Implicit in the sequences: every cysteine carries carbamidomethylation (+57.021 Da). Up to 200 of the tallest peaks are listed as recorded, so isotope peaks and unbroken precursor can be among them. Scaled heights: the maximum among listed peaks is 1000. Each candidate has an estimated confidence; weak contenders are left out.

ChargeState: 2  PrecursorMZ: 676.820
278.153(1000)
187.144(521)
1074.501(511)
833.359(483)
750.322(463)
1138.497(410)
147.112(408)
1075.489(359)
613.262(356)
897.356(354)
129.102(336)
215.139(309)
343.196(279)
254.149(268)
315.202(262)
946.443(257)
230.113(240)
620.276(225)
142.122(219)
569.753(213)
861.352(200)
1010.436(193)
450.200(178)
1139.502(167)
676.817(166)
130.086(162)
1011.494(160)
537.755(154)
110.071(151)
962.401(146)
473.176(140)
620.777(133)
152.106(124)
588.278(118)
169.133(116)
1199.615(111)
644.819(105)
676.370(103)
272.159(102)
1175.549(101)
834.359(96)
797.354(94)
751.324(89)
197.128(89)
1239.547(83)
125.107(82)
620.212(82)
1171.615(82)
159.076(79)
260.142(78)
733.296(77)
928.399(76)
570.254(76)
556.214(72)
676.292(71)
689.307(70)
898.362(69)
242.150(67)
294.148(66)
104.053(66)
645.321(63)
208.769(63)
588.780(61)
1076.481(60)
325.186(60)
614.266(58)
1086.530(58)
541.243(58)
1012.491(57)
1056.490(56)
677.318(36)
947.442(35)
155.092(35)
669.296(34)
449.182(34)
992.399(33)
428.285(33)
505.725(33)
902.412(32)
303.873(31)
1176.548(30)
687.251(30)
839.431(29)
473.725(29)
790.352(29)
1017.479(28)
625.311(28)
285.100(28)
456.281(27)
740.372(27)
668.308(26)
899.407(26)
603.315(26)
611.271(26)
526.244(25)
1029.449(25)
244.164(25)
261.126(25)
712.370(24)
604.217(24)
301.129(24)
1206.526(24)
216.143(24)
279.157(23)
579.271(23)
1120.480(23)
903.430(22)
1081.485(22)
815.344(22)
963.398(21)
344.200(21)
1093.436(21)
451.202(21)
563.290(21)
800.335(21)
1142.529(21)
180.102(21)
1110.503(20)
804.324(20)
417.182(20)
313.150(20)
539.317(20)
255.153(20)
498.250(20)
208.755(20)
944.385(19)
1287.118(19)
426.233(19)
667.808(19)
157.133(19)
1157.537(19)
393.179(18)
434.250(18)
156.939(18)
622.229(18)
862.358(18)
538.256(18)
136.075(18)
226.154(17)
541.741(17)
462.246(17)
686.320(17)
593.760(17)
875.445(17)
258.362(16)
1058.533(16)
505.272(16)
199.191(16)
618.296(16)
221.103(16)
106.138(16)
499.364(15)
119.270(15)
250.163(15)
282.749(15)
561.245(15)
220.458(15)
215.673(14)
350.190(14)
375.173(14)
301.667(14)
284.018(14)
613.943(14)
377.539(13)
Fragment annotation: y1 +K = 147.112; y2 +M = 278.153; y3 +N(+0.98) = 393.179; y4 +G = 450.200; y5 +Y = 613.262; y6 +H = 750.322; y7 +M(+15.99) = 897.356; y7 2+ = 449.182; y8 +I = 1010.436; y8 2+ = 505.725; y9 +A = 1081.485; y9 2+ = 541.243; y10 +G = 1138.497; y10 2+ = 569.753; y11 +T = 1239.547; y11 2+ = 620.276; b2 +LT = 215.139; b3 +G = 272.159; b4 +A = 343.196; b5 +I = 456.281; b6 +M(+15.99) = 603.315; b7 +H = 740.372; b8 +Y = 903.430; b10 +GN(+0.98) = 1075.489; b11 +M = 1206.526; y1-H2O = 129.102; y1-NH3 = 130.086; y2-H2O = 260.142; y2-NH3 = 261.126; y6-NH3 = 733.296; y7-CH4SO = 833.359; y7-CH4SO 2+ = 417.182; y8-CH4SO = 946.443; y8-CH4SO 2+ = 473.725; y9-CH4SO = 1017.479; y10-CH4SO = 1074.501; y10-CH4SO 2+ = 537.755; y10-NH3 2+ = 561.245; y11-CH4SO = 1175.549; y11-CH4SO 2+ = 588.278; y11-H2O 2+ = 611.271; b2-H2O = 197.128; b3-H2O = 254.149; b4-H2O = 325.186; b6-CH4SO = 539.317; b11-CH4SO = 1142.529; a2 = 187.144; a3 = 244.164; a4 = 315.202; a5 = 428.285; a8 = 875.445; prec-CH4SO 2+ = 644.819; prec-H2O 2+ = 667.808; prec-NH3 2+ = 668.308; prec 2+ = 676.817; int(TG) = 159.076; int(TGA) = 230.113; int(GAI) = 242.150; int(M(+15.99)H) = 285.100; int(HY) = 301.129; int(HYGN(+0.98)) = 473.176; immonium M = 104.053; immonium H = 110.071; immonium Y = 136.075; b2 13C = 216.143; b3-H2O 13C = 255.153; y2 13C = 279.157; b4 13C = 344.200; y4 13C = 451.202; y10-CH4SO 2+ 13C = 538.256; y9 2+ 13C = 541.741; y10 2+ 13C = 570.254; y11-CH4SO 2+ 13C = 588.780; y5 13C = 614.266; y11 2+ 13C = 620.777; prec-CH4SO 2+ 13C = 645.321; prec 2+ 13C = 677.318; y6 13C = 751.324; y7-CH4SO 13C = 834.359; y7 13C = 898.362; y8-CH4SO 13C = 947.442; y10 13C = 1139.502; y11-CH4SO 13C = 1176.548
Sequence: LTGAIM(+15.99)HYGN(+0.98)MK (prob. 0.99)
Mods: oxidation on M6 and deamidation on N10
Elemental formula: C58H93N15O18S2
Share of listed intensity explained: 77%
Protein match: Myosin-6 (MYH6, P13533)
Protein positions: 353-364
Observed mass: 1351.625 Da
Residues whose order the peaks leave open: none

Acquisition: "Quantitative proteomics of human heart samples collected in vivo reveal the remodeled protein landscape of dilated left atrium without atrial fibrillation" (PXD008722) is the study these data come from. organism=Homo sapiens. Experimental condition: material: right atrium biopsy; clinical group: mitral valve regurgitation; fraction: 12. Proteolysis was carried out with trypsin. Measured on Q Exactive (HCD).